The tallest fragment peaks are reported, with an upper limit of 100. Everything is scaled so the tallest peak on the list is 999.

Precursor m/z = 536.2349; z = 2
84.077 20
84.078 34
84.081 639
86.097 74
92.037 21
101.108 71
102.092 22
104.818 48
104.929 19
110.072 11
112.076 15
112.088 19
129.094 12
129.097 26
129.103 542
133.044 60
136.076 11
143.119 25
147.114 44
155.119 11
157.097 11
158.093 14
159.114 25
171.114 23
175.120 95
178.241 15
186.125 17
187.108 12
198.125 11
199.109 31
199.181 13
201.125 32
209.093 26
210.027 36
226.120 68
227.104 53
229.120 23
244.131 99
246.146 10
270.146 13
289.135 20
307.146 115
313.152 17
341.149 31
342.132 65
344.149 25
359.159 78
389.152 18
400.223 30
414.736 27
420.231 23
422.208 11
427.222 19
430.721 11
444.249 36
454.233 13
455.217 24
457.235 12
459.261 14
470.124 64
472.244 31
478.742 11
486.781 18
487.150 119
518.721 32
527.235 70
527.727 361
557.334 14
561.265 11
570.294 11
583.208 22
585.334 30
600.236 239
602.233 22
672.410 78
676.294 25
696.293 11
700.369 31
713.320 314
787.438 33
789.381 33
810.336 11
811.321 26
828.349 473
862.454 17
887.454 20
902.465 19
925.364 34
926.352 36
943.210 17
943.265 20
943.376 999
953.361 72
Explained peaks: 147.11 = y1 +K, 943.38 = y7, 925.36 = b7, 129.10 = y1-18, 926.35 = y7-17, 101.11 = a1, 527.24 = prec-18^2+, 527.73 = prec-17^2+, 84.08 = immonium K-17, 133.04 = immonium C(cam)
ID: KVM[Oxidation]ENC[Carbamidomethyl]M[Oxidation]K (confidence 0.55); or something unlisted (confidence 0.45)
Precursor neutral mass: 1070.455 Da

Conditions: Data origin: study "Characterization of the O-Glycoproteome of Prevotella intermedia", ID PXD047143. Origin (species): Prevotella intermedia ATCC 25611 = DSM 20706. Recorded for this sample: strain: ATCC 25611. Cleavage enzyme: trypsin. Note that the data were acquired on Orbitrap Fusion Lumos with HCD fragmentation.